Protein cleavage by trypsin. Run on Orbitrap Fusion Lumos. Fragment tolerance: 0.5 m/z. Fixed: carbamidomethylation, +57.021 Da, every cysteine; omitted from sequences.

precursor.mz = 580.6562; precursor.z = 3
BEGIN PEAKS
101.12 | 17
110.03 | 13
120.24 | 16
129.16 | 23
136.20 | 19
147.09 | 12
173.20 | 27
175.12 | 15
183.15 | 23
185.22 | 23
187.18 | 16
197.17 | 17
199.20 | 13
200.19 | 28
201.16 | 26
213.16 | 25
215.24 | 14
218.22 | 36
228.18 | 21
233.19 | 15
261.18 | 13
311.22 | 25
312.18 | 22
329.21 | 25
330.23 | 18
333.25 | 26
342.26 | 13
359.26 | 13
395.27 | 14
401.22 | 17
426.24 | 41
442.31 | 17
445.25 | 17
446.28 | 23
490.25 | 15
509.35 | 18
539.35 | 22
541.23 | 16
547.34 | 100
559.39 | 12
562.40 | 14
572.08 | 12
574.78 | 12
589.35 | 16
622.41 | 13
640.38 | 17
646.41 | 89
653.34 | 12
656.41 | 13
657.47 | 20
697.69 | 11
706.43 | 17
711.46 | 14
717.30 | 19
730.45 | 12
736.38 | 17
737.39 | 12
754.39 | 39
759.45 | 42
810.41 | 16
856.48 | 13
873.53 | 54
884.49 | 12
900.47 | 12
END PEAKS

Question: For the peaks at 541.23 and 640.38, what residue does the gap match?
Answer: Observed 99.15, residue mass 99.07, matched to valine (V).

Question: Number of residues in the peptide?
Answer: Length: 16 residues.

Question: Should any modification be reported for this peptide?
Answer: No modification to report.

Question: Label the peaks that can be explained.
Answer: 147.09 [y1 +K], 218.22 [y2 +A], 333.25 [y3 +D], 446.28 [y4 +L], 547.34 [y5 +T], 646.41 [y6 +V], 759.45 [y7 +L], 873.53 [y8 +N], 706.43 [y13^2+], 329.21 [b3 +ISQ], 426.24 [b4 +P], 541.23 [b5 +D], 640.38 [b6 +V], 754.39 [b7 +N], 129.16 [y1-18], 200.19 [y2-18], 183.15 [b2-18], 311.22 [b3-18], 736.38 [b7-18], 173.20 [a2], 574.78 [precursor-18^3+]

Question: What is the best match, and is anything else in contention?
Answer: ISQPDVNINLVTLDAK
Match confidence: 99%

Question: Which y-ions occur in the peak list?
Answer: y1, y2, y3, y4, y5, y6, y7, y8 and y13.

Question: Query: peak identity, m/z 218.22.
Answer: m/z 218.22 corresponds to y2, i.e. the last 2 residues (AK), charge 1+.

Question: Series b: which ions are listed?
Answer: b3, b4, b5, b6 and b7.